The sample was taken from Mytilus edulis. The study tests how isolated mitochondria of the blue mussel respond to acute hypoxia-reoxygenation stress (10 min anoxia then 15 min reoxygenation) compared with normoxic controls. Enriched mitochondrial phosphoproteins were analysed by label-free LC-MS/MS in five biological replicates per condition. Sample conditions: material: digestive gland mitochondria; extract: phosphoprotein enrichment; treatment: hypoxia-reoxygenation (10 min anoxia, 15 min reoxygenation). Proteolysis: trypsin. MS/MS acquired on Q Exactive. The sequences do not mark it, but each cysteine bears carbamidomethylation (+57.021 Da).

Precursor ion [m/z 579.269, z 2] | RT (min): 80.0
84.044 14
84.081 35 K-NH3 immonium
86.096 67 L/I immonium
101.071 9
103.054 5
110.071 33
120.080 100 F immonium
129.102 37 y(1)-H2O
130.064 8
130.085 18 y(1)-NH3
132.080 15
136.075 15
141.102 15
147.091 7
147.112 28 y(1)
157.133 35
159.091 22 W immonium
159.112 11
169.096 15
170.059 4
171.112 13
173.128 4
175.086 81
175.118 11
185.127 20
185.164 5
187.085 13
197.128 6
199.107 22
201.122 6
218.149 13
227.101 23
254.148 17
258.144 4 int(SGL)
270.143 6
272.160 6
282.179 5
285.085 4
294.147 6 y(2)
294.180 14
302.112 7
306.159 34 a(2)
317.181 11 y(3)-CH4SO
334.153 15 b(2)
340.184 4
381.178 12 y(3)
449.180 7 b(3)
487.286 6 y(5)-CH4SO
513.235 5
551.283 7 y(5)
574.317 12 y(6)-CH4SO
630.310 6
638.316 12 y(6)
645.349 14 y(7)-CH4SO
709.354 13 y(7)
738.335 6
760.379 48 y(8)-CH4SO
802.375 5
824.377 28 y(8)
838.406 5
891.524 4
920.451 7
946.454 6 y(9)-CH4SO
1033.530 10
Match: FWDASGLSM(ox)K (confidence 99%)
Monoisotopic mass: 1156.5223 Da; Bond coverage: 7 of 9; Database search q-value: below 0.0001; Observed mass: 1156.523 Da